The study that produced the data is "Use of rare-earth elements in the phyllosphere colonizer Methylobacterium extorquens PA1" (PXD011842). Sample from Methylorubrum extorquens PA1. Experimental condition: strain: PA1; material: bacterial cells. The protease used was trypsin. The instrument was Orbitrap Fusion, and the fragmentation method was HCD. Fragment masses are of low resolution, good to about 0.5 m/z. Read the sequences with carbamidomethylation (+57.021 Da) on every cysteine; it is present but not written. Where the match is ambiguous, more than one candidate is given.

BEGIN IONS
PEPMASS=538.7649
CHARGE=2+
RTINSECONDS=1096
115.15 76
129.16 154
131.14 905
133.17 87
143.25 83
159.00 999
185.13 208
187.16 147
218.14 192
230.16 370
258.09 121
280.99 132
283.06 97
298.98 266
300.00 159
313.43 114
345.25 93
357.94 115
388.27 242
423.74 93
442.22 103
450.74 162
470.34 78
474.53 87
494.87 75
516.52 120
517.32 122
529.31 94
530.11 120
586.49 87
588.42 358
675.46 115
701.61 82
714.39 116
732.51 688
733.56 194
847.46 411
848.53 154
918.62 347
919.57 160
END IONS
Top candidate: SAADGSAEGLAK
Est. probability: 0.99
Alternative assignments: none found
PTMs: none | Formula: C43H73N13O19 | Monoisotopic mass: 1075.5146 Da | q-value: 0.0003 | Species: Methylorubrum extorquens
Peak annotations: y1-H2O (129.16), a2 (131.14), b2 (159.00), y2 (218.14), b3 (230.16), b4 (345.25), y4 (388.27), y5 (517.32), precursor-H2O++ (530.11), y6 (588.42), y7 (675.46), y8-H2O (714.39), y8 (732.51), y8 13C (733.56), y9 (847.46), y9 13C (848.53), y10 (918.62), y10 13C (919.57)